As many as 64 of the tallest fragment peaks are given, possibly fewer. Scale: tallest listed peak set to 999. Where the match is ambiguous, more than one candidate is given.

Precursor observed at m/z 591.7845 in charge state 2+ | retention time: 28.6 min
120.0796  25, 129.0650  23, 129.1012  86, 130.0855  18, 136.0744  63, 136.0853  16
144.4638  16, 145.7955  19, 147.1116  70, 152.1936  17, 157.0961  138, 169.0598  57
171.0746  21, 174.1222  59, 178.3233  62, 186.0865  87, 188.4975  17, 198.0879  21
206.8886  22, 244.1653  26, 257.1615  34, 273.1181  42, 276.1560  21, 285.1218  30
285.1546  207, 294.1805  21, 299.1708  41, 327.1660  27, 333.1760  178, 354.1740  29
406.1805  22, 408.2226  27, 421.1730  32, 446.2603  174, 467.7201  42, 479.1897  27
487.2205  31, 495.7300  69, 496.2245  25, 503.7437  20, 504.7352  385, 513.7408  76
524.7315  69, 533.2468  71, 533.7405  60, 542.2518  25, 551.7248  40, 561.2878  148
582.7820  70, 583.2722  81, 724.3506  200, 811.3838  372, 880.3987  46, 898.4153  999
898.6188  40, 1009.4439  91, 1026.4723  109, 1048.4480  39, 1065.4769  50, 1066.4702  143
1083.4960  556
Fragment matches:
147.1116	y1 +K
276.1560	y2 +E
333.1760	y3 +G
446.2603	y4 +L
561.2878	y5 +D
724.3506	y6 +Y
811.3838	y7 +S
898.4153	y8 +S
1026.4723	y9 +Q
513.7408	y9²⁺
1083.4960	y10 +G
542.2518	y10²⁺
157.0961	b2 +VG
285.1546	b3 +Q
130.0855	y1-NH3
880.3987	y8-H2O
1009.4439	y9-NH3
504.7352	y9-H2O²⁺
1065.4769	y10-H2O
1066.4702	y10-NH3
533.2468	y10-H2O²⁺
533.7405	y10-NH3²⁺
354.1740	b4-H2O
129.1012	a2
257.1615	a3
582.7820	parent-H2O²⁺
583.2722	parent-NH3²⁺
186.0865	internal-GQ
273.1181	internal-GQS
136.0744	imm(Y)
Putative peptide: VGQSSYDLGEK 0.99
Modified residues: none
Chemical formula: C50H79N13O20
Calculated mass: 1181.5564 Da
Matched intensity: 82%
Cleavages seen: 10 of 10
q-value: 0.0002
Protein: Vacuolar ATPase assembly protein VMA22 (FGENESH: predicted gene_3.282, A0A0K3CBP9)
Taxon: Rhodotorula toruloides
Order taken from the database: none

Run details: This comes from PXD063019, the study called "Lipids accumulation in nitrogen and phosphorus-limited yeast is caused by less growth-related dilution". The study covers Yarrowia lipolytica and Rhodotorula toruloides. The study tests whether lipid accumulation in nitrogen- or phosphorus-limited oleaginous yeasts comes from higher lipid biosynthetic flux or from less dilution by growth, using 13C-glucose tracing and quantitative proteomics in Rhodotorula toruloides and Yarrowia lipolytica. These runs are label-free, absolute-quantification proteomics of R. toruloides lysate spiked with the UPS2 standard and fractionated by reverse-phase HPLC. Cryomilled cells lysed in SDS, reduced, NEM-alkylated, methanol-chloroform precipitated, UPS2 spiked, LysC/trypsin digested, medium-pH reverse-phase fractionated into 24 fractions; label-free DDA on nLC-1200 with Orbitrap Fusion Lumos, 90-min gradient. The sample: strain: IFO0880; material: cells; method: label-free data-dependent acquisition, Orbitrap Fusion Lumos. Digestion enzyme: trypsin. Tandem mass spectra were obtained by HCD.